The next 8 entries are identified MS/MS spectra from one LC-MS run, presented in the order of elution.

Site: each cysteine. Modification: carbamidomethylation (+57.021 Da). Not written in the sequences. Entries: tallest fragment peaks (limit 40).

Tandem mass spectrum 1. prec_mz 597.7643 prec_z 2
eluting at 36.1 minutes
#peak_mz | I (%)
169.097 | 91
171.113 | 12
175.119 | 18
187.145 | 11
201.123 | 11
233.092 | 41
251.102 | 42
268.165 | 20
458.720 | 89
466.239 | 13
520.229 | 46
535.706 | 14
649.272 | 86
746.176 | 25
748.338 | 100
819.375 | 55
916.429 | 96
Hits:
1. YDPAVENACR	firm
Fragment annotation: {"int PA": 169.097, "int AV": 171.113, "y1": 175.119, "a2": 251.102, "int PAV": 268.165, "y8^2": 458.720, "y4": 520.229, "y5": 649.272, "y6": 748.338, "y7": 819.375, "y8": 916.429}

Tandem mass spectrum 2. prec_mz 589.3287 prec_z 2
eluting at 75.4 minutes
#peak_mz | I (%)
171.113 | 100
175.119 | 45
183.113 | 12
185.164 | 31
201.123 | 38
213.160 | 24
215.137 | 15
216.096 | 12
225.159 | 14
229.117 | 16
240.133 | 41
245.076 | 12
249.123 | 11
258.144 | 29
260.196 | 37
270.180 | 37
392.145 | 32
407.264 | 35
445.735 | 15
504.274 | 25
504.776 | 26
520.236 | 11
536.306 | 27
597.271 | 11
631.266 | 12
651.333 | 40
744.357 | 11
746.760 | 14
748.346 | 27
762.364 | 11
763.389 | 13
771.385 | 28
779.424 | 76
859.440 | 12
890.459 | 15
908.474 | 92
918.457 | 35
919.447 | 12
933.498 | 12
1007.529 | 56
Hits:
1. GLVEKDEFIK	firm
Fragment annotation: {"b2": 171.113, "int LV-CO": 185.164, "int VE-CO": 201.123, "int LV": 213.160, "int VE": 229.117, "int EK-H2O": 240.133, "int DE": 245.076, "int EK": 258.144, "y2": 260.196, "b3": 270.180, "int DEF": 392.145, "y3": 407.264, "y7-H2O^2": 445.735, "y8^2": 504.274, "y8^2 isotope": 504.776, "int KDEF": 520.236, "y4": 536.306, "y5": 651.333, "b7": 771.385, "y6": 779.424, "y7-H2O": 890.459, "y7": 908.474, "b8": 918.457, "y8": 1007.529}

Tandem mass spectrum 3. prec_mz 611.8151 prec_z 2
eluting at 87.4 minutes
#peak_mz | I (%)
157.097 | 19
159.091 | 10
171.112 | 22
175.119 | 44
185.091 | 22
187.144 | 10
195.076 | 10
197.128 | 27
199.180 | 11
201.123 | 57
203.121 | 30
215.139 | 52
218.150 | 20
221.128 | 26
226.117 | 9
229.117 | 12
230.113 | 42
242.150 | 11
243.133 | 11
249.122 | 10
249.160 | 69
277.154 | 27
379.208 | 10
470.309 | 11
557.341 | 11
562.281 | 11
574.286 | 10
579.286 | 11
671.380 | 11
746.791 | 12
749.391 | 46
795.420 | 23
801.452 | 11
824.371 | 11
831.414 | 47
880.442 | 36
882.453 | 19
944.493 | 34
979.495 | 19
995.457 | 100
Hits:
1. VKDMGLAEFGR	firm
Fragment annotation: {"y1": 175.119, "int GLA": 242.150, "y3": 379.208, "y10^2": 562.281, "y5": 579.286, "y7": 749.391, "y8": 880.442, "y9": 995.457}

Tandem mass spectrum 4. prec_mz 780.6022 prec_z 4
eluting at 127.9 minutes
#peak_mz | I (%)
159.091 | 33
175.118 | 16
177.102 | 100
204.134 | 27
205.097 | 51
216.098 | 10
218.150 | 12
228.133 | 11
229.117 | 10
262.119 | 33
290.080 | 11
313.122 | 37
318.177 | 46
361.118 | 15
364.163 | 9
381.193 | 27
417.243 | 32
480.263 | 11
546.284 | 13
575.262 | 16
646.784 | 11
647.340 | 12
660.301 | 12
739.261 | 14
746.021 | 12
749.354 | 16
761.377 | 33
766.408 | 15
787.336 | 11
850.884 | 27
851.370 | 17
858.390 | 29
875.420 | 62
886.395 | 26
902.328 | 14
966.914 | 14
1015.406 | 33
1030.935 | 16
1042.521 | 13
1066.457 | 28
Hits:
1. GFGFVNFEEHEHAAQACEALNNTEVNGK	good
Fragment annotation: {"a2": 177.102, "y2": 204.134, "b2": 205.097, "int NT": 216.098, "int LN": 228.133, "int EV": 229.117, "b3": 262.119, "int CE": 290.080, "y3": 318.177, "int ACE": 361.118, "y7^2": 381.193, "y4": 417.243, "y5": 546.284, "y6": 647.340, "y7": 761.377, "b15^2": 850.884, "y8-NH3": 858.390, "y8": 875.420, "b16^2": 886.395, "b18^2": 1030.935, "y10-NH3": 1042.521, "b19^2": 1066.457}

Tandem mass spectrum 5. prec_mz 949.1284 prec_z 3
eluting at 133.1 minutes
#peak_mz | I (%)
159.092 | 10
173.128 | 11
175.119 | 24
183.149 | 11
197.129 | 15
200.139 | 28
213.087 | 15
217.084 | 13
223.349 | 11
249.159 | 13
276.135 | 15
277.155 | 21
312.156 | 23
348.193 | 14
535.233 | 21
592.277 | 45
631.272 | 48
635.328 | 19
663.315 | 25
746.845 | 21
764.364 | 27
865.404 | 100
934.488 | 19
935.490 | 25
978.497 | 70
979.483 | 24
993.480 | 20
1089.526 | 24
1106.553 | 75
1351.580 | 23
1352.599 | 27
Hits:
1. IYAKPDFVGDPSSGGTFQLTTAGEQMK	good
Fragment annotation: {"int AK": 200.139, "int PD": 213.087, "a2": 249.159, "int FQ": 276.135, "b2": 277.155, "b3": 348.193, "y5": 592.277, "int PDFVGD": 631.272, "y6": 663.315, "y7": 764.364, "y8": 865.404, "y9": 978.497, "b10-NH3": 1089.526, "b10": 1106.553}

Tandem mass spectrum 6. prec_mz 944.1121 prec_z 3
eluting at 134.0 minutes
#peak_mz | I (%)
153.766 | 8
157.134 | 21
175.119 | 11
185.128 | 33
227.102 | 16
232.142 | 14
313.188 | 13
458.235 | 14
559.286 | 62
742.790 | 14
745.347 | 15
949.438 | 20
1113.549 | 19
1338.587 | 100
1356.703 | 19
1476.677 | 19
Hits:
1. ALAGVDGVFHM[+15.9949]AAVHPEYGFADTPEGR	good
Fragment annotation: {"a2": 157.134, "y1": 175.119, "b2": 185.128, "int PE": 227.102, "y2": 232.142, "b4": 313.188, "y4": 458.235, "y5": 559.286, "y7": 745.347, "y9": 949.438, "y12": 1338.587}

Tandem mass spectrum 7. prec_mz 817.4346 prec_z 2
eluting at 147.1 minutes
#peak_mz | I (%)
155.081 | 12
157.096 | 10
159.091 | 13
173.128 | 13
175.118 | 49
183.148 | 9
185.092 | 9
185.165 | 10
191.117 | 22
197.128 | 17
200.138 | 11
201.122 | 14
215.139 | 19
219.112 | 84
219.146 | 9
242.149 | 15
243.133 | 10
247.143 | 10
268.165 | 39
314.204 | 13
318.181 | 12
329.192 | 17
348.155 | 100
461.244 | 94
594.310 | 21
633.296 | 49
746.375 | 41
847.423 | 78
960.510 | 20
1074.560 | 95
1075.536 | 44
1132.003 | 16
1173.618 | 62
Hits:
1. FAEIVNLTLGDGTQR	firm
Fragment annotation: {"y1": 175.118, "a2": 191.117, "int LT-H2O": 197.128, "int LT": 215.139, "b2": 219.112, "int EI": 243.133, "b3": 348.155, "b4": 461.244, "y6": 633.296, "y7": 746.375, "y8": 847.423, "y9": 960.510, "y10": 1074.560, "b11": 1173.618}

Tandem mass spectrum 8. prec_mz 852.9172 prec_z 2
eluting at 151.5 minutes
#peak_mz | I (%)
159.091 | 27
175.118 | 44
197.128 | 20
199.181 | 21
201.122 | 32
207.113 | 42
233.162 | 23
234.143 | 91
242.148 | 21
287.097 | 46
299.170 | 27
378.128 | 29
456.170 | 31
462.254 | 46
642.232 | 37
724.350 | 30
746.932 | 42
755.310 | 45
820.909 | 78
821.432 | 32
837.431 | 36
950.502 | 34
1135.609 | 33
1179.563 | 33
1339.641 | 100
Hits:
1. DNGM[+15.9949]HALIIFDDLSK	firm
Fragment annotation: {"y2": 234.143, "b3": 287.097, "int FDD": 378.128, "y4": 462.254, "b6": 642.232, "y6": 724.350, "b7": 755.310, "p-CH4SO^2": 820.909, "y7": 837.431}

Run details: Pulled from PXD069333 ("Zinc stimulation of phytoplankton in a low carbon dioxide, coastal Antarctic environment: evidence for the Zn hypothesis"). Shipboard incubation experiments with natural coastal Antarctic phytoplankton communities tested whether zinc, iron and vitamin B12 limit growth. Seawater was amended with iron, zinc, B12, combinations, or the iron chelator desferrioxamine B, and the biomass was analysed by metaproteomics to detect zinc and iron stress proteins. Biomass on GFF filters; SDS extraction with 95 °C heating, reduction, alkylation, trypsin digestion; 2 µg injected on UltiMate 3000 RSLCnano with online two-dimensional active modulation, Orbitrap Fusion DDA, 240 min; some runs repeated with high AGC target. The peptides result from digestion with trypsin. The experiment used Orbitrap Fusion as its mass spectrometer.